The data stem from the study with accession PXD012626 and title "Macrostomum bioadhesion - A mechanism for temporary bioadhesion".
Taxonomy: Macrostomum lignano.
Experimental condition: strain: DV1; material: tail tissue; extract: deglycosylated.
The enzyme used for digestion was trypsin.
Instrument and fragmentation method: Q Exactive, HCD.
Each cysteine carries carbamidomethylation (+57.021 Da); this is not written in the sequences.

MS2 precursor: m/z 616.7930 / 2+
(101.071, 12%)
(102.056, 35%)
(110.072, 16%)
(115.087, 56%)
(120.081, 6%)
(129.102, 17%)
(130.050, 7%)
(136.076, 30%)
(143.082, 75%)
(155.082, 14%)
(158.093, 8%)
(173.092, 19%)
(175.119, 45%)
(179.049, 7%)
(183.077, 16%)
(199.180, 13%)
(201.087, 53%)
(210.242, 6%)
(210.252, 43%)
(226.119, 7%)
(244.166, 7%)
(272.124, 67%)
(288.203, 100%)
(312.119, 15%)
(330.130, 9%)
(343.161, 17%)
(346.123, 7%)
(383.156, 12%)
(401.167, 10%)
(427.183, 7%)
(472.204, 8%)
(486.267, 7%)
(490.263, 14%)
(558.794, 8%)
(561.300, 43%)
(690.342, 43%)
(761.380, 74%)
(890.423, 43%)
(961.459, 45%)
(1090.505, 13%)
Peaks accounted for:
175.119  y1 +R
288.203  y2 +L
490.263  y4 +SD
561.300  y5 +A
690.342  y6 +E
761.380  y7 +A
890.423  y8 +E
961.459  y9 +A
1090.505  y10 +E
143.082  b2 +AA
272.124  b3 +E
343.161  b4 +A
472.204  b5 +E
158.093  y1-NH3
115.087  a2
173.092  int AE-CO
183.077  int AE-H2O
201.087  int AE
312.119  int EAE-H2O
330.130  int EAE
401.167  int AEAE
102.056  imm(E)
Sequence: AAEAEAEASDLR, secure, 99%
Molecular formula: C49H81N15O22
Precursor error: +2.7 ppm
Matched intensity: 78%
Backbone bonds with an ion: 9 of 11
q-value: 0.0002
Measured neutral mass: 1231.571 Da